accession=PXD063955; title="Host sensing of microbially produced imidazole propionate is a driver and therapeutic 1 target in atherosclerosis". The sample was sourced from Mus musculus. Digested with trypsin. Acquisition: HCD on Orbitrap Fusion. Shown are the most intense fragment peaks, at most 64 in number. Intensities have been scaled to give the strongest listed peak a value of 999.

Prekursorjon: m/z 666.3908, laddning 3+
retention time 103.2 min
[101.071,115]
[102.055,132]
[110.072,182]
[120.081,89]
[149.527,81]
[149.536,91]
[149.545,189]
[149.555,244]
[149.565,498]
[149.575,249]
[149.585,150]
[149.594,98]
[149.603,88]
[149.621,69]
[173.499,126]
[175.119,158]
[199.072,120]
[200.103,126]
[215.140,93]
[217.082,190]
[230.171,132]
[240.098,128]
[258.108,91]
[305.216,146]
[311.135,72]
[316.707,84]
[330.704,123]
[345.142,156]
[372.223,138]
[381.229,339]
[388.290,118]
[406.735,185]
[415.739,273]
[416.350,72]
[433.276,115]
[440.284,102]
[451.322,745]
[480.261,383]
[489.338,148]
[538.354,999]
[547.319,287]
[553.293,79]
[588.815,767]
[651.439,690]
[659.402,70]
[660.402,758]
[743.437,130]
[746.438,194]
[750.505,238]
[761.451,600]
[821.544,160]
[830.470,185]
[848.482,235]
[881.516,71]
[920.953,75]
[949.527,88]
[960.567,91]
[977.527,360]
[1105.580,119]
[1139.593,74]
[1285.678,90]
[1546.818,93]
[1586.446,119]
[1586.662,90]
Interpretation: [TMTpro]-QGGITSEQAAVISK[TMTpro], 0.99
Formula: C74[13C]14H151N19[15N]4O28
Calculated mass: 1996.1450 Da
Precursor error: +2.8 ppm
Share of listed intensity explained: 53%
Cleavages seen: 12 of 13
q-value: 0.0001
Measured neutral mass: 1996.151 Da
Residues the ladder does not order: none
Peak identities:
[101.071,115] (imm(Q))
[102.055,132] (imm(E))
[110.072,182] (?)
[120.081,89] (?)
[149.527,81] (?)
[149.536,91] (?)
[149.545,189] (?)
[149.555,244] (?)
[149.565,498] (?)
[149.575,249] (?)
[149.585,150] (?)
[149.594,98] (?)
[149.603,88] (?)
[149.621,69] (?)
[173.499,126] (?)
[175.119,158] (?)
[199.072,120] (internal SE-H2O)
[200.103,126] (internal QA)
[215.140,93] (internal IT)
[217.082,190] (internal SE)
[230.171,132] (?)
[240.098,128] (internal EQ-H2O)
[258.108,91] (internal EQ)
[305.216,146] (cleaved tag)
[311.135,72] (?)
[316.707,84] (?)
[330.704,123] (?)
[345.142,156] (internal SEQ)
[372.223,138] (?)
[381.229,339] (?)
[388.290,118] (?)
[406.735,185] (?)
[415.739,273] (?)
[416.350,72] (?)
[433.276,115] (b1)
[440.284,102] (?)
[451.322,745] (y1)
[480.261,383] (?)
[489.338,148] (?)
[538.354,999] (y2)
[547.319,287] (b3)
[553.293,79] (?)
[588.815,767] (?)
[651.439,690] (y3)
[659.402,70] (?)
[660.402,758] (b4)
[743.437,130] (b5-H2O)
[746.438,194] (?)
[750.505,238] (y4)
[761.451,600] (b5)
[821.544,160] (y5)
[830.470,185] (b6-H2O)
[848.482,235] (b6)
[881.516,71] (?)
[920.953,75] (?)
[949.527,88] (a7)
[960.567,91] (?)
[977.527,360] (b7)
[1105.580,119] (b8)
[1139.593,74] (?)
[1285.678,90] (?)
[1546.818,93] (?)
[1586.446,119] (?)
[1586.662,90] (?)